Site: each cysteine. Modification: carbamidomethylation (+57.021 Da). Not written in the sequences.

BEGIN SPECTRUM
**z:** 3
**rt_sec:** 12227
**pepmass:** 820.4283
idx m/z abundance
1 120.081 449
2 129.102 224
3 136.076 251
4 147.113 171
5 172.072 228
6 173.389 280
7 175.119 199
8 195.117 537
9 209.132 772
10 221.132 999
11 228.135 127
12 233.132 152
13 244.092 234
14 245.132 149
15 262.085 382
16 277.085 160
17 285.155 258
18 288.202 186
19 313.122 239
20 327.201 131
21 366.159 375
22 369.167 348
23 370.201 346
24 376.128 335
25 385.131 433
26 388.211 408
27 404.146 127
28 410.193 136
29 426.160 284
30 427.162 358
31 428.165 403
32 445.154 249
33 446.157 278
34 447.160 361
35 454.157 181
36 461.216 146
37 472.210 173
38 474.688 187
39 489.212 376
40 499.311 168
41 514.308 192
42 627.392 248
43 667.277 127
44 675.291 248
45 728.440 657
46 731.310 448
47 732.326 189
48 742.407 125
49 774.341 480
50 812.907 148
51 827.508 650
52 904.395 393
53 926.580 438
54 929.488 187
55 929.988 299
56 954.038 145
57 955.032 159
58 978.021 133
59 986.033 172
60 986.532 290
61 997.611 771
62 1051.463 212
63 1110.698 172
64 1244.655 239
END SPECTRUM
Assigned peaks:
147.113  y1+
514.308  y4+
627.392  y5+
728.440  y6+
827.508  y7+
926.580  y8+
997.611  y9+
499.311  y9++
1110.698  y10+
929.488  y16++
986.033  y17++
262.085  b2+
376.128  b3+
489.212  b4+
129.102  y1-H2O+
954.038  y17-CH4SO++
461.216  a4+
929.988  y16++ M+1
986.532  y17++ M+1
First choice: M[Oxidation]NNLLM[Oxidation]EVENEIAVVTINRPK
Confidence in the match: very high, 99%
Formula: C104H179N29O35S2
Share of listed intensity explained: 32%
Observed mass: 2458.263 Da
Residues the ladder does not order: M1-N2, M6-E11, N18-P20

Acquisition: The sample: organism: human gut microbiota; material: fecal microbes (stool). Digestion protease: trypsin. Setup: Orbitrap Fusion, HCD.